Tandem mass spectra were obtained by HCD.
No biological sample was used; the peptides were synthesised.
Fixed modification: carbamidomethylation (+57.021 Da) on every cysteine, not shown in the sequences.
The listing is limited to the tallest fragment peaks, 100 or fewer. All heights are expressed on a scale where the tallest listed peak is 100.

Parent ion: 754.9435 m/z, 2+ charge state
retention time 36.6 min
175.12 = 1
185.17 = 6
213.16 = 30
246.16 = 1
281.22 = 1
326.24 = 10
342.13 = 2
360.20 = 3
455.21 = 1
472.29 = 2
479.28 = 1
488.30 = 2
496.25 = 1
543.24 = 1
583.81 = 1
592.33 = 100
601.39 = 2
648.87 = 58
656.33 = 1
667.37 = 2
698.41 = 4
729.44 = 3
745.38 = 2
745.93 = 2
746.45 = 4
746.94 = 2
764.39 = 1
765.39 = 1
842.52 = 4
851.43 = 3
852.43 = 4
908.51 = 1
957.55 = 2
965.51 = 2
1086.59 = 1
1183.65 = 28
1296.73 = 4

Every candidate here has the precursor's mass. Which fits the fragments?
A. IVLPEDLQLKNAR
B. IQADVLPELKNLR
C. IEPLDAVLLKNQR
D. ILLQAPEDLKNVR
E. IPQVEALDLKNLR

A: IVLPEDLQLKNAR.

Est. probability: 0.99
Ions assigned:
- 175.12: y1
- 185.17: a2
- 213.16: b2
- 246.16: y2
- 326.24: b3
- 342.13: int(PED)
- 360.20: y3
- 455.21: int(LPED)
- 479.28: y8++
- 488.30: y4
- 583.81: y10-NH3++
- 592.33: y10++
- 648.87: y11++
- 667.37: b6
- 698.41: y12++
- 729.44: y6
- 842.52: y7
- 908.51: b8
- 957.55: y8
- 1086.59: y9
- 1183.65: y10
- 1296.73: y11